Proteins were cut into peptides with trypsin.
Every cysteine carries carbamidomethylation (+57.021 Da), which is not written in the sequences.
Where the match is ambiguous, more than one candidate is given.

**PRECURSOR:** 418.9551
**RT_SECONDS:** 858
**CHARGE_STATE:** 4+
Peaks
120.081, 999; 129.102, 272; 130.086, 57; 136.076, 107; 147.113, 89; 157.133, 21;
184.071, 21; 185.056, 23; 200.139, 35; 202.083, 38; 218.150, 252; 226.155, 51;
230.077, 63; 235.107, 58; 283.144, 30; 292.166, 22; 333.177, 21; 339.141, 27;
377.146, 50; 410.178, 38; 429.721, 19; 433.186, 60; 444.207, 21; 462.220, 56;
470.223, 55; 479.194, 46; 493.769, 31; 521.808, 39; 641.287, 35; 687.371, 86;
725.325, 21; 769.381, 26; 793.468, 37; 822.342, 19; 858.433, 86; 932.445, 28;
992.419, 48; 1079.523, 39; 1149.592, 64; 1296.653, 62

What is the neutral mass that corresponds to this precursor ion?
First m/z − 1.00728, then × 4: 1671.791 Da.

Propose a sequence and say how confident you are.
1) FNDFYKGNPKEDAK, 99%

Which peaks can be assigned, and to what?
147.11 -> y(1)+ +K; 218.15 -> y(2)+ +A; 333.18 -> y(3)+ +D; 462.22 -> y(4)+ +E; 687.37 -> y(6)+ +PK; 858.43 -> y(8)+ +GN; 429.72 -> y(8)++; 493.77 -> y(9)++ +K; 1149.59 -> y(10)+ +Y; 1296.65 -> y(11)+ +F; 377.15 -> b(3)+ +FND; 129.10 -> y(1)-H2O+; 130.09 -> y(1)-NH3+; 200.14 -> y(2)-H2O+; 444.21 -> y(4)-H2O+; 202.08 -> ND-CO internal; 226.16 -> PK internal; 230.08 -> ND internal; 292.17 -> YK internal; 470.22 -> PKED internal; 120.08 -> imm F; 136.08 -> imm Y

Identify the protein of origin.
DNA ligase (SMACR_00082, A0A8S8ZKB7), residues 209 to 222.

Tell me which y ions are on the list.
y1, y2, y3, y4, y6, y8, y9, y10 and y11.

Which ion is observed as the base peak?
The signal at m/z 120.081 is annotated imm F: the immonium ion of phenylalanine.

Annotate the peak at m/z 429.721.
The signal at m/z 429.721 corresponds to y(8)++, namely the last 8 residues (GNPKEDAK), charge 2+.